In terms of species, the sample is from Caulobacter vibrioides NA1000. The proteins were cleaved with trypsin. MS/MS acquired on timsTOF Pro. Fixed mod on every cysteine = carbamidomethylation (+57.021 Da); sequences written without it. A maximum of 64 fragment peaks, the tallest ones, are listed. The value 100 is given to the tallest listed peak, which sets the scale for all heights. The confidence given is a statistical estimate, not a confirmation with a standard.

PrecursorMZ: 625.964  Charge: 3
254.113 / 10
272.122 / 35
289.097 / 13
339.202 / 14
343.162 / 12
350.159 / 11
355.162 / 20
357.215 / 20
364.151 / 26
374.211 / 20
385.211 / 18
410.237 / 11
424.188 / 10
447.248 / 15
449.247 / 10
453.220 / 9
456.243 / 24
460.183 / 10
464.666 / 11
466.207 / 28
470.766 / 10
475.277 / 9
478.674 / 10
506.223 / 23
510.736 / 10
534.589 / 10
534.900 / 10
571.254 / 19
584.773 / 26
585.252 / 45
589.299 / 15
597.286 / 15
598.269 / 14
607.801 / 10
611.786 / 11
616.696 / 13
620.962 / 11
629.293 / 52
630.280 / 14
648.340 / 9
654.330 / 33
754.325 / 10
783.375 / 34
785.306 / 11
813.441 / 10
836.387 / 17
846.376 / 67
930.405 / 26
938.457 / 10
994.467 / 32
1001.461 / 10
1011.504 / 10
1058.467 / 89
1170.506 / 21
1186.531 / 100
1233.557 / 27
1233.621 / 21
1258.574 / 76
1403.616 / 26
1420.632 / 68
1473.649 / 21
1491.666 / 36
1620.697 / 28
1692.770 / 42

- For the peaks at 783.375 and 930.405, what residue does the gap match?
  The residue matching the gap of 147.030 is methionine (M) with oxidation, residue mass 147.035.

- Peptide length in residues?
  Number of residues: 18.

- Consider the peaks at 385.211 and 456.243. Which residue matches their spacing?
  The residue matching the gap of 71.032 is alanine (A), residue mass 71.037.

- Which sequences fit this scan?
    ALAEAYAQGAM(+15.99)EGGHEVR [confident]

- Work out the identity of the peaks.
  - int(AEA-18), 254.113
- int(AEA), 272.122
- a4, 357.215
- int(EAY), 364.151
- b4, 385.211
- b5, 456.243
- y11-18^2, 584.773
- y11-17^2, 585.252
- y12-64^2, 597.286
- y12^2, 629.293
- y6, 654.330
- y7, 783.375
- y16^2, 846.376
- y8, 930.405
- y10-64, 994.467
- y9, 1001.461
- y10, 1058.467
- y11, 1186.531
- y13-17, 1403.616
- y13, 1420.632
- b15, 1473.649
- y14, 1491.666
- y15, 1620.697

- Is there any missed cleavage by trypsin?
  No missed sites.

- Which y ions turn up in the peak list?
  y6, y7, y8, y9, y10, y11, y12, y13, y14, y15 and y16.

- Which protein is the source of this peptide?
  NAD(P)H-quinone reductase (CCNA_00279, A0A0H3C375), residues 25 to 42.